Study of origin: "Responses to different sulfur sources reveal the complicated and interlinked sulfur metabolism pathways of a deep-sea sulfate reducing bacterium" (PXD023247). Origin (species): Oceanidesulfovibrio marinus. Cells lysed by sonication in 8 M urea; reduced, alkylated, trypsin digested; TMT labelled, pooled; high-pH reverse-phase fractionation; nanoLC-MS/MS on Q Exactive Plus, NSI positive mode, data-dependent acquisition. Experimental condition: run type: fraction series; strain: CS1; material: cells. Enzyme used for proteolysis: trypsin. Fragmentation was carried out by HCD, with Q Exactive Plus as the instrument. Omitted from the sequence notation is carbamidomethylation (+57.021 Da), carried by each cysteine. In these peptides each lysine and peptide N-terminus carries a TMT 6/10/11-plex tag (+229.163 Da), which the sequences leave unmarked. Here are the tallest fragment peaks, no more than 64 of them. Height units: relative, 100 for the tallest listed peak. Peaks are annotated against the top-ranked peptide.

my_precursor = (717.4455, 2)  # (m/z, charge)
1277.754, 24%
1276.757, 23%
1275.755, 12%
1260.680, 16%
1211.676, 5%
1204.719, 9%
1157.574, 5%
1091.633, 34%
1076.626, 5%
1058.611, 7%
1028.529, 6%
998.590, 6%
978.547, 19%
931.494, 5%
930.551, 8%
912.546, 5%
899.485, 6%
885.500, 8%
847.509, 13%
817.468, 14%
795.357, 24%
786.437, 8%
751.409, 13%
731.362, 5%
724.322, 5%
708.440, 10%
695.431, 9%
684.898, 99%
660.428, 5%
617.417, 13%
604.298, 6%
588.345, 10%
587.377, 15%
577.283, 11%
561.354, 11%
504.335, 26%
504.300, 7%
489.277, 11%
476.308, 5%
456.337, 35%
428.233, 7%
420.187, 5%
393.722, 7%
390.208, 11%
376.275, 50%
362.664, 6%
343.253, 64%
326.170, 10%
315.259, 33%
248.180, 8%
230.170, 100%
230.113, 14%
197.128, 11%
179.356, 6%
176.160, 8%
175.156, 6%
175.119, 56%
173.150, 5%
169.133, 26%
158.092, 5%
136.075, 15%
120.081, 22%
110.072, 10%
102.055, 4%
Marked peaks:
376.28,y1+
504.34,y2+
617.42,y3+
847.51,y5+
978.55,y6+
1091.63,y7+
343.25,b1+
456.34,b2+
587.38,b3+
817.47,b5+
930.55,b6+
1058.61,b7+
912.55,b6-H2O+
315.26,a1+
708.44,precursor-H2O++
102.06,imm. E
230.17,whole tag
Top candidate: ILMETIQK, probability 99%
PTMs: only the fixed ones | Elemental formula: C59[13C]8H118N12[15N]2O17S | Calculated mass: 1432.8729 Da | Bonds covered: 6 of 7 | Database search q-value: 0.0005 | Species: Oceanidesulfovibrio marinus | Neutral mass: 1432.876 Da